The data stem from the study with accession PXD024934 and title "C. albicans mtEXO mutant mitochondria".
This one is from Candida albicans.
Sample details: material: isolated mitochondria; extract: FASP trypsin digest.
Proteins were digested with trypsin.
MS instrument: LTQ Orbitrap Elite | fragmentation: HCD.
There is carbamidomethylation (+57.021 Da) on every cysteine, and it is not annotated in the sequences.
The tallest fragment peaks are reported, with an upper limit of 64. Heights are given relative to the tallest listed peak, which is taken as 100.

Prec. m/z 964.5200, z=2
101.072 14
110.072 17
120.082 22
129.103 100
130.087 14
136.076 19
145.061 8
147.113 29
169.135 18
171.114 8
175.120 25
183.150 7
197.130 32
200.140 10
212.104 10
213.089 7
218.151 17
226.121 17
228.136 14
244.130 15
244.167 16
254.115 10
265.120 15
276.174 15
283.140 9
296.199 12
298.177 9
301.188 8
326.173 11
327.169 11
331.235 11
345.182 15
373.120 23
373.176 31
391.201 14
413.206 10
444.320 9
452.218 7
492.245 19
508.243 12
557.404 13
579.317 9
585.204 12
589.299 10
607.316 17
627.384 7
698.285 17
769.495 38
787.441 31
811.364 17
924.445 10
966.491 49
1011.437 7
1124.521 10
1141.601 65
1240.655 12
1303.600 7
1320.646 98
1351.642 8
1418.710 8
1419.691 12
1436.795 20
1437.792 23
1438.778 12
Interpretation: FKDTPVVPCDPDILLAK
Reliability: 99%
Modifications: only the fixed ones; Formula: C88H142N20O26S; Monoisotopic mass: 1927.0125 Da; Error: +6.7 ppm; Matched intensity: 48%; Backbone bonds with an ion: 12 of 16; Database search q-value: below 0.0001; Protein match: DNA-directed RNA polymerases I and III subunit RPAC1 (RPC40, A0A1D8PHD8); Measured neutral mass: 1927.025 Da; Order taken from the database: F1-K2, P8-D10, P11-D12
Marked peaks: {"147.11": "y1 +K", "218.15": "y2 +A", "331.24": "y3 +L", "444.32": "y4 +L", "557.40": "y5 +I", "769.50": "y7 +PD", "1141.60": "y10 +PCD", "1240.66": "y11 +V", "1436.80": "y13 +PV", "276.17": "b2 +FK", "391.20": "b3 +D", "492.25": "b4 +T", "589.30": "b5 +P", "787.44": "b7 +VV", "129.10": "y1-H2O", "130.09": "y1-NH3", "200.14": "y2-H2O", "296.20": "internal PVV", "298.18": "internal TPV", "326.17": "internal PDI", "373.12": "internal PCD", "413.21": "internal DTPV", "585.20": "internal PCDPD", "698.29": "internal PCDPDI", "120.08": "immonium F", "1437.79": "y13 isotope"}